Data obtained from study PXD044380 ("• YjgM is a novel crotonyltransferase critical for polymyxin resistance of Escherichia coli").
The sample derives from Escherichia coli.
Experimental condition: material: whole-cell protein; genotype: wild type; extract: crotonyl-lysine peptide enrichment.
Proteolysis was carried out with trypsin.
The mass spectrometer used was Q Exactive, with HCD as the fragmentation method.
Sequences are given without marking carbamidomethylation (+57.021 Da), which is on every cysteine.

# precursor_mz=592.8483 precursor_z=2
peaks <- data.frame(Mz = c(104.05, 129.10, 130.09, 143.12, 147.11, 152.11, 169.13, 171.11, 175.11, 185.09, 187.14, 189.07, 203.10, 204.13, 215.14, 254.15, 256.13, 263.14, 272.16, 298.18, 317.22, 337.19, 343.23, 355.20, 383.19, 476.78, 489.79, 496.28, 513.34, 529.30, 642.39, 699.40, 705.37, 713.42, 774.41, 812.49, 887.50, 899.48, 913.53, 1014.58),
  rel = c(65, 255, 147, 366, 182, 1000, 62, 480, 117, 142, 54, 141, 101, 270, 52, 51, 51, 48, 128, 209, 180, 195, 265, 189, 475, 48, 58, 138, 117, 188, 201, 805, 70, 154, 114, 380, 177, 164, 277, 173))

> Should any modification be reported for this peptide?
Yes. Modification list: crotonylation on K8.

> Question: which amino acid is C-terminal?
Residue: lysine (K).

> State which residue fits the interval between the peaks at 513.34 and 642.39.
Subtraction gives 129.05, which matches the residue mass of glutamate (E) (129.04).

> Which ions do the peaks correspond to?
y1 +K	147.11
y2 +G	204.13
y3 +I	317.22
y4 +K(cr)	513.34
y5 +E	642.39
y6 +G	699.40
y7 +I	812.49
y8 +T	913.53
y9 +T	1014.58
b2 +VA	171.11
b3 +T	272.16
y1-H2O	129.10
y1-NH3	130.09
b3-H2O	254.15
b4-H2O	355.20
a2	143.12
int. TT-CO	175.11
int. TT-H2O	185.09
int. TI-CO	187.14
int. TT	203.10
int. TI	215.14
int. GEK(cr)	383.19
int. IGEK(cr)	496.28

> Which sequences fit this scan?
VATTIGEK(cr)IGK
Match probability: 0.99